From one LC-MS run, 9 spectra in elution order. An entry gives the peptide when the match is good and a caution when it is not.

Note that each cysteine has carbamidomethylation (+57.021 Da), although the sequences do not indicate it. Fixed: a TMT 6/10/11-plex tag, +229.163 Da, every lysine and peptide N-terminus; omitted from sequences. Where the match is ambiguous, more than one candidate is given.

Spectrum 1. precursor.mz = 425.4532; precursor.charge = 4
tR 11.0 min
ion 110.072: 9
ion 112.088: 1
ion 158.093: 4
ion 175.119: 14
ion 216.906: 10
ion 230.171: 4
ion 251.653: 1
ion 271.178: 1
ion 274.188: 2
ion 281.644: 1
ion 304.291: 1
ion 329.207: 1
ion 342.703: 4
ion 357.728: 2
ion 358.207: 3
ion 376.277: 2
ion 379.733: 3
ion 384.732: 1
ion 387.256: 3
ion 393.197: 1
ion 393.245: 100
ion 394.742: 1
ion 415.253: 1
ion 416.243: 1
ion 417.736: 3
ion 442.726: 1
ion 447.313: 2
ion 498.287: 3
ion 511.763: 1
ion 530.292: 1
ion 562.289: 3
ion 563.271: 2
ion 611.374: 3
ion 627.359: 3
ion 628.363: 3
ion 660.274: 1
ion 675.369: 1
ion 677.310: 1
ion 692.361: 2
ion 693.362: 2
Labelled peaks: none
Proposed peptide: no confident match

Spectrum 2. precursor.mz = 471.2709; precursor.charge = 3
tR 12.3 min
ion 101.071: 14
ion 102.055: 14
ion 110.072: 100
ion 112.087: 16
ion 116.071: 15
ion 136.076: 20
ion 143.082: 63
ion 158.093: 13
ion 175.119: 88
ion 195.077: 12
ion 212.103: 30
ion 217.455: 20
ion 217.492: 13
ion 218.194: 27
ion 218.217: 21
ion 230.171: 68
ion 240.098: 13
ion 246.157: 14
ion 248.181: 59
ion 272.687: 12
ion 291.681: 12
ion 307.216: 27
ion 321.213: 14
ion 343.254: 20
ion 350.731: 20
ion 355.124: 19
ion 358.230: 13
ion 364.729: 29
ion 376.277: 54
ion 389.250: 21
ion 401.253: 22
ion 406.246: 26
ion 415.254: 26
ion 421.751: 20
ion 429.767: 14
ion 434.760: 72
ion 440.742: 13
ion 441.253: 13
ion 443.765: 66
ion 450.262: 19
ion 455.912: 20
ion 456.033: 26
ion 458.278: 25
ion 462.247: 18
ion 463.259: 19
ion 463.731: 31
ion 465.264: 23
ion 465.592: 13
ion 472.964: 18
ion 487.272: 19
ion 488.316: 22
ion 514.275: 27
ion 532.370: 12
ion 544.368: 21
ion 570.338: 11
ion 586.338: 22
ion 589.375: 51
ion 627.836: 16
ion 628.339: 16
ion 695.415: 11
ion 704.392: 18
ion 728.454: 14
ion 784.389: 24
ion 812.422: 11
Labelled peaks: 376.277 y1; 358.230 b1; 487.272 b2; 586.338 b3; 812.422 b5; 291.681 y3-H2O(2+); 465.264 p-H2O(3+); 465.592 p-NH3(3+); 101.071 immonium Q; 102.055 immonium E; 110.072 immonium H; 230.171 tag ion
Proposed peptide: QEVPEHSK
Chance of being right: 45%

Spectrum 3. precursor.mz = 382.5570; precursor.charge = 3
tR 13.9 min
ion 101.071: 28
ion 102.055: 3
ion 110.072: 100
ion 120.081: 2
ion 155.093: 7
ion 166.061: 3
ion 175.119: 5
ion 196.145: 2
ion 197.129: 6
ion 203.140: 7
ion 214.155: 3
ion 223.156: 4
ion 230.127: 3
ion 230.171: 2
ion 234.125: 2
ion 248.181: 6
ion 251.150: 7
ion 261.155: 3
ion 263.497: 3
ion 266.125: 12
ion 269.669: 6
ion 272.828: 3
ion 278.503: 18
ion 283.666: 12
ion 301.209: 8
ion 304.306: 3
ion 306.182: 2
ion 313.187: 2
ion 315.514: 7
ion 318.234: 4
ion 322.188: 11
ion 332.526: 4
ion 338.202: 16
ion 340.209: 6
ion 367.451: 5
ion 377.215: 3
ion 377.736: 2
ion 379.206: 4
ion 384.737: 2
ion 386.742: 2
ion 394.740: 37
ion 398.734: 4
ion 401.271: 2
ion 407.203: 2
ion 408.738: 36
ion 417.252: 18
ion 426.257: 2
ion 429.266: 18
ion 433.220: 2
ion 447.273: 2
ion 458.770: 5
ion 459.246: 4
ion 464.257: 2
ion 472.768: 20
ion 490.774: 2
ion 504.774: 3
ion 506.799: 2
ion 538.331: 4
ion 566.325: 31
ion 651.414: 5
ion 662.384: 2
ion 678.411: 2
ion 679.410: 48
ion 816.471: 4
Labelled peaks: none
Proposed peptide: no confident match

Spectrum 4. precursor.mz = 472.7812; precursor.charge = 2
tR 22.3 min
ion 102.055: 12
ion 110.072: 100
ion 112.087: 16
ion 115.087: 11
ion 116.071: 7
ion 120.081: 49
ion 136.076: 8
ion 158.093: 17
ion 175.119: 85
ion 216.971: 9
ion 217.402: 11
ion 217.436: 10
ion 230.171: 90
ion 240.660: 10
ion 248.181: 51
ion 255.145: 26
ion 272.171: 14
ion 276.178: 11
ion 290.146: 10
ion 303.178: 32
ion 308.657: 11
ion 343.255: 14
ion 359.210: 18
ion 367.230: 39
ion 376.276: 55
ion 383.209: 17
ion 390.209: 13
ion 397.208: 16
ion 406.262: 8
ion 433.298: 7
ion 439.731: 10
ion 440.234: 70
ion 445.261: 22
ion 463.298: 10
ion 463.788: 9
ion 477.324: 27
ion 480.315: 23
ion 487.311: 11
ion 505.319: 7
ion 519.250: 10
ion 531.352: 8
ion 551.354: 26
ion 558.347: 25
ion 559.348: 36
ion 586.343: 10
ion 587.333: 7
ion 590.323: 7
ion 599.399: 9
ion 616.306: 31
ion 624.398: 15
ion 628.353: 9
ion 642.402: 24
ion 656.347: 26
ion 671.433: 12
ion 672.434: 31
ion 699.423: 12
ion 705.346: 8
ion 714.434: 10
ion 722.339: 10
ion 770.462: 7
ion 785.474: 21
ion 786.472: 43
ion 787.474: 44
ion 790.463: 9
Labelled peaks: none
Proposed peptide: unknown

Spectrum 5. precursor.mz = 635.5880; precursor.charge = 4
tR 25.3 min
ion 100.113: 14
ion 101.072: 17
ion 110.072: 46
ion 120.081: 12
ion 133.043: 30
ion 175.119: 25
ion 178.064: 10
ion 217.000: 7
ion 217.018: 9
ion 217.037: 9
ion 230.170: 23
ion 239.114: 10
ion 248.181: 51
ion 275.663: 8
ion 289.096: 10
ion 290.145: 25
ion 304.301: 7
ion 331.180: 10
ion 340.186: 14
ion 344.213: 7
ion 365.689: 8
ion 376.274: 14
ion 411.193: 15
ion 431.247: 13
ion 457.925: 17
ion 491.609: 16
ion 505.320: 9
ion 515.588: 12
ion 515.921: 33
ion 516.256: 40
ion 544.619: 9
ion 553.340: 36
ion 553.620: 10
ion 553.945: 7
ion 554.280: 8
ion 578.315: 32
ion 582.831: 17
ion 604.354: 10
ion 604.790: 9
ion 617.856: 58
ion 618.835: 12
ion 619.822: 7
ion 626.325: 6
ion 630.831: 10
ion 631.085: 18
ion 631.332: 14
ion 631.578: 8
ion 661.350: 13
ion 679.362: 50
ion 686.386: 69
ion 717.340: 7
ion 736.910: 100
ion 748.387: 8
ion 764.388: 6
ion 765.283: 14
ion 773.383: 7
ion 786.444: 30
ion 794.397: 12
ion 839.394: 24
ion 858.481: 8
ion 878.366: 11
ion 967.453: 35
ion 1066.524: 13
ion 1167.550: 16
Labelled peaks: none
Proposed peptide: unassigned

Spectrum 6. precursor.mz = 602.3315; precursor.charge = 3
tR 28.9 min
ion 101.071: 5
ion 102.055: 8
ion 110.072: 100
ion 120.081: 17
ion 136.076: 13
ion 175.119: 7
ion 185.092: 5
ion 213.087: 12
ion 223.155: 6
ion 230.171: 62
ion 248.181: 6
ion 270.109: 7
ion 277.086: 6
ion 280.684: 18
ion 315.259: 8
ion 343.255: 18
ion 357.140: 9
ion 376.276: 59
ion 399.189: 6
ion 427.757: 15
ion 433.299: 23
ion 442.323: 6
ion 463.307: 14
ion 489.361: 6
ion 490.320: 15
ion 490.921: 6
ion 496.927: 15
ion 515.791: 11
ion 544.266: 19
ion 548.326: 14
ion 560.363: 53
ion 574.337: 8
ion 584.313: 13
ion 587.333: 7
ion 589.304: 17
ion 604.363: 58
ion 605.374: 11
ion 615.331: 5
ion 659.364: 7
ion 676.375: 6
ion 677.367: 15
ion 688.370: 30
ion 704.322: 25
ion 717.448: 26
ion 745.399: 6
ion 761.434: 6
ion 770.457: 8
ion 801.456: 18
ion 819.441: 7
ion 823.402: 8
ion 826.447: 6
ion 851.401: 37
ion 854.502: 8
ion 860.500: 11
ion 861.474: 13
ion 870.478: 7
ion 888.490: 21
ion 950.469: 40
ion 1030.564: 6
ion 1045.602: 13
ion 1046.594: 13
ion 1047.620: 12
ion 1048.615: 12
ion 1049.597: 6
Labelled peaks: 376.276 y1; 490.320 y2; 604.363 y3; 717.448 y4; 854.502 y5; 427.757 y5(2+); 851.401 b5; 950.469 b6; 544.266 b7(2+); 587.333 y3-NH3; 823.402 a5; 102.055 immonium E; 110.072 immonium H; 120.081 immonium F; 230.171 tag ion
Proposed peptide: SEEEFVHINNK via the M+1 peak
Chance of being right: 40%
Other possibilities: SM[+15.9949]TLPFMFATGK (10%)

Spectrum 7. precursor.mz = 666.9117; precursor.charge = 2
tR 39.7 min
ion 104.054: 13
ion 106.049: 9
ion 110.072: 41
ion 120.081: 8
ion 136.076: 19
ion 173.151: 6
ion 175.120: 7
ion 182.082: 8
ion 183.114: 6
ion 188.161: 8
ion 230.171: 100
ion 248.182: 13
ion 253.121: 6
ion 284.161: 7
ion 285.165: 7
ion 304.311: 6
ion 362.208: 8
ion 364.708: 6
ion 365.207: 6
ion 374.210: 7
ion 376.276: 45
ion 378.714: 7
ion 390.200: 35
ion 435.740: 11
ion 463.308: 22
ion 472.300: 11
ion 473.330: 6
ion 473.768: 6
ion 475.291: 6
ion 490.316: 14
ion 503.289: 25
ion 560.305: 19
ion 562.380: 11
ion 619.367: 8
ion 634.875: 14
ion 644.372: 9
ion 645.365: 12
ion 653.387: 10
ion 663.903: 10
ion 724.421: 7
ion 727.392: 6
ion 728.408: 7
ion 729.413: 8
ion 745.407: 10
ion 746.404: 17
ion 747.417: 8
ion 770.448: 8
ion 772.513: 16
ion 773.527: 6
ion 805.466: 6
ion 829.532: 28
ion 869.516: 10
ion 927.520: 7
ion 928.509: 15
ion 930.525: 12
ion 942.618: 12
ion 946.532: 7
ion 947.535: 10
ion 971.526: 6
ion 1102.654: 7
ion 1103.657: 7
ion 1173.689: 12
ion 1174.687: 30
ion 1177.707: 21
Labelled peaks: 376.276 y1; 463.308 y2; 562.380 y3; 772.513 y5; 829.532 y6; 942.618 y7; 390.200 b1; 503.289 b2; 560.305 b3; 770.448 b5; 869.516 b6; 362.208 a1; 475.291 a2; 230.171 tag ion
Proposed peptide: CLGPLVSK via the M+1 peak
Chance of being right: 80%

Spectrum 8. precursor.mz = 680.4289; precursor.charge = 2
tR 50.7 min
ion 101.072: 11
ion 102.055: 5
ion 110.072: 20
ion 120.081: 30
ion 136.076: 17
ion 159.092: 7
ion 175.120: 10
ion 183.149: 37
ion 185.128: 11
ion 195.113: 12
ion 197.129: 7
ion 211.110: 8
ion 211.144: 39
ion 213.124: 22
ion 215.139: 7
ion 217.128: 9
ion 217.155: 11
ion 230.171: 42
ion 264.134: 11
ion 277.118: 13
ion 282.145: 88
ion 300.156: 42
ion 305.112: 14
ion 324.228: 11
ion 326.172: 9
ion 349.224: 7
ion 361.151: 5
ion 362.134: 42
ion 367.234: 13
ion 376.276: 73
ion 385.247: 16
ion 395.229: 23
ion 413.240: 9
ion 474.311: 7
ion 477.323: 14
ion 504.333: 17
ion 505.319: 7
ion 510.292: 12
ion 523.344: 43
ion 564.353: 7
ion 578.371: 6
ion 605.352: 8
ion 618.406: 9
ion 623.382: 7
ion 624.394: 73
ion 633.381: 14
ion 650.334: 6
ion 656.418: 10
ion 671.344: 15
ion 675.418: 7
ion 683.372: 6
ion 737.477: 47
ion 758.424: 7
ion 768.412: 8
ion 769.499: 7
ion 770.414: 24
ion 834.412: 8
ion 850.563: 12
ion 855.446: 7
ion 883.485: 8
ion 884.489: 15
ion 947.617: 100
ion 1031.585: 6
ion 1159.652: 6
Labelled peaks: none
Proposed peptide: unidentified

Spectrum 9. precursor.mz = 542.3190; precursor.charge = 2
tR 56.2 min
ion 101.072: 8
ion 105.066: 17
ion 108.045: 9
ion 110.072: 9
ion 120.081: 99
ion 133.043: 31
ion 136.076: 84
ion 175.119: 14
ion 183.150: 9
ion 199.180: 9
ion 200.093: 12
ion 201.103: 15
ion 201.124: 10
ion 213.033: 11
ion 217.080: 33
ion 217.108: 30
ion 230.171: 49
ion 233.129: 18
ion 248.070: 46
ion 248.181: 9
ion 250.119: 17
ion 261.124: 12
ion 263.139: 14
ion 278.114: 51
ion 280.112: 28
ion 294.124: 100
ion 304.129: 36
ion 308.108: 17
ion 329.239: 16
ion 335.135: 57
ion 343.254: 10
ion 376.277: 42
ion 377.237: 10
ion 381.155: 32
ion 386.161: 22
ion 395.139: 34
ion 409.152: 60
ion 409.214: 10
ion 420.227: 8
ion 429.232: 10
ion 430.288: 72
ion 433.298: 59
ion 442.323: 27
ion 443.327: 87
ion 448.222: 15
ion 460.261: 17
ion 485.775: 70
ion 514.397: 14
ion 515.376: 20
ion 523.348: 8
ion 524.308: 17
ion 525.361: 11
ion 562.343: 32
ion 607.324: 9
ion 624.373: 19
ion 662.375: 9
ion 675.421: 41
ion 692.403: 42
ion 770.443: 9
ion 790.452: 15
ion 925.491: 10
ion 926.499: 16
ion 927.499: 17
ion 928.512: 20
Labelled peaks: none
Proposed peptide: unidentified

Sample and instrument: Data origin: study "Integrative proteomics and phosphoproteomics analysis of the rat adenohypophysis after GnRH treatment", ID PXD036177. Origin (species): Rattus norvegicus. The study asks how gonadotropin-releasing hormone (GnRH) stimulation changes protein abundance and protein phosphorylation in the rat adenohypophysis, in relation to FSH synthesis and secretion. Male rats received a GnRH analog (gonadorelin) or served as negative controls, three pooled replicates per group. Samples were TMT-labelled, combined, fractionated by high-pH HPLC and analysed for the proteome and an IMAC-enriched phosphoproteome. Recorded for this sample: material: adenohypophysis; multiplexed conditions: negative control and GnRH (gonadorelin) treated. Proteins were proteolysed with trypsin. Instrument: Q Exactive HF (fragmentation by HCD).